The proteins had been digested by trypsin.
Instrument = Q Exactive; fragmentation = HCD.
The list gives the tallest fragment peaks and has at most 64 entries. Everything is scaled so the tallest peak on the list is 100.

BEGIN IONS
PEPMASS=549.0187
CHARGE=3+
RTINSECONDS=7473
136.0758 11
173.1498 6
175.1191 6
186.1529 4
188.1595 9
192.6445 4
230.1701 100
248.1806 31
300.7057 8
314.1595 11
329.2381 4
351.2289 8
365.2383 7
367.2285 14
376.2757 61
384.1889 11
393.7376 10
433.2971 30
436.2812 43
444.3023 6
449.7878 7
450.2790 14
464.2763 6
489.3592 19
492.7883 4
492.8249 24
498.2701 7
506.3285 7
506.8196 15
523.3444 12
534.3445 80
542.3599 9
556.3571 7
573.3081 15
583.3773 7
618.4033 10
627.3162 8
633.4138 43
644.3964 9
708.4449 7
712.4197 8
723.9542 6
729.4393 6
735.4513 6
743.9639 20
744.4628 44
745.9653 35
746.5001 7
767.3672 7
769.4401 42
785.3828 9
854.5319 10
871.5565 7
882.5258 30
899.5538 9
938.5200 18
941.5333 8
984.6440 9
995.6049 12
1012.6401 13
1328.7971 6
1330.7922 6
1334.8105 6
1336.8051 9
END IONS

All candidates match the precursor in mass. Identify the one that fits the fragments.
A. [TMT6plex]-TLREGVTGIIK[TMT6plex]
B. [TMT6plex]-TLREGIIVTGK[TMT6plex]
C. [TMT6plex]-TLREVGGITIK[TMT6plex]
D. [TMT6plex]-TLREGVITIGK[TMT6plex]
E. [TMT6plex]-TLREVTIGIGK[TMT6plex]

Which one? B, [TMT6plex]-TLREGIIVTGK[TMT6plex]. How many b and y ions match? 6 for A, 14 for B, 5 for C, 6 for D and 5 for E.

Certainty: confident
Annotation: 230.1701: intact tag, 300.7057: b3++, 365.2383: y5-NH3++, 376.2757: y1+, 393.7376: b5++, 433.2971: y2+, 444.3023: b2+, 450.2790: b6++, 506.8196: b7++, 534.3445: y3+, 556.3571: b8++, 583.3773: b3-NH3+, 633.4138: y4+, 712.4197: b4-NH3+, 729.4393: b4+, 746.5001: y5+, 769.4401: b5-NH3+, 871.5565: a6+, 882.5258: b6-NH3+, 899.5538: b6+, 984.6440: a7+, 995.6049: b7-NH3+, 1012.6401: b7+